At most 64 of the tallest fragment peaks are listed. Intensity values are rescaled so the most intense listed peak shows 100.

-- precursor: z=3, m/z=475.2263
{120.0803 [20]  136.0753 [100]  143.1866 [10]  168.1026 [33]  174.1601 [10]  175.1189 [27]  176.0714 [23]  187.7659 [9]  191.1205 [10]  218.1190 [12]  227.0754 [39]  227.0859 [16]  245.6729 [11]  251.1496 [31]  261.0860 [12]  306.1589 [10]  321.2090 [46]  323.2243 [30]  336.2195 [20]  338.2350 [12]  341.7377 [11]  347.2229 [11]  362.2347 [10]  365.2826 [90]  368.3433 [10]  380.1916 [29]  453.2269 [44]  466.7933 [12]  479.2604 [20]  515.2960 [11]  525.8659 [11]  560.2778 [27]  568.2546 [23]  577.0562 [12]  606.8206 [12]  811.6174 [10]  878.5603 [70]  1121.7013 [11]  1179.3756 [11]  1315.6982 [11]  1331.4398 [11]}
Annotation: 175.12 y1; 306.16 y2; 453.23 y3; 568.25 y4; 251.15 b2; 380.19 b3; 479.26 b4; 120.08 F immonium; 136.08 Y immonium
Candidate sequences: {"LHEVVDYDFMR": "almost certain"}
Mods: none
Molecular formula: C64H94N16O19S
Error: -2.2 ppm
Intensity explained: 33%
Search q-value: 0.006
Residues the ladder does not order: L1-H2, V5-Y7

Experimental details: Cleaved with trypsin. What were the spectra measured on? Orbitrap Exploris 480. The software merged each recognised isotope cluster into one peak at charge 1.